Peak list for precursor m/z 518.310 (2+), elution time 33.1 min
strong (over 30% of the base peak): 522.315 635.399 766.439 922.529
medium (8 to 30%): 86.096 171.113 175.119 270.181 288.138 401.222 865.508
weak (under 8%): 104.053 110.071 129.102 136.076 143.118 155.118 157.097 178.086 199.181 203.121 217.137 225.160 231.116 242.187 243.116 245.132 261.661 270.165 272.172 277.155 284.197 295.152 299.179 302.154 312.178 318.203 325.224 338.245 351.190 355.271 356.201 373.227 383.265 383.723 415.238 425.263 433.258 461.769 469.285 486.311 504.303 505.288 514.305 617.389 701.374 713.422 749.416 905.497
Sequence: IGVMLPLHR 99%
Mods: none | Chemical formula: C47H82N14O10S | Calculated mass: 1034.6059 Da | Explained intensity: 89% | Bonds covered: 8 of 8 | Residues the ladder does not order: none
Peaks accounted for: y4 = 522.32; y6 = 766.44; y8 = 922.53; y5 = 635.40; Imm-L/I = 86.10; b3 = 270.18; b2 = 171.11; int GVM = 288.14; y1 = 175.12; b4 = 401.22; y7 = 865.51; int VM = 231.12; y4^2 = 261.66; a4 = 373.23; int ML-28 = 217.14; int ML = 245.13; y8^2 = 461.77; Imm-M = 104.05; y4-17 = 505.29; int VM-28 = 203.12; int GV-28 = 129.10; y2 = 312.18; y5^2 = 318.20; a5 = 486.31; y6^2 = 383.72; Imm-H = 110.07; y7^2 = 433.26; y3 = 425.26; int GV = 157.10; y2-17 = 295.15; a2 = 143.12; y6-17 = 749.42; y4-18 = 504.30; a3 = 242.19; y8-17 = 905.50; b5 = 514.31

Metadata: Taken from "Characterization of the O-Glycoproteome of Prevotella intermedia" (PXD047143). The sample under study is from Prevotella intermedia ATCC 25611 = DSM 20706. Sample conditions: strain: ATCC 25611. Protein cleavage by trypsin. Acquisition was done on Orbitrap Fusion Lumos.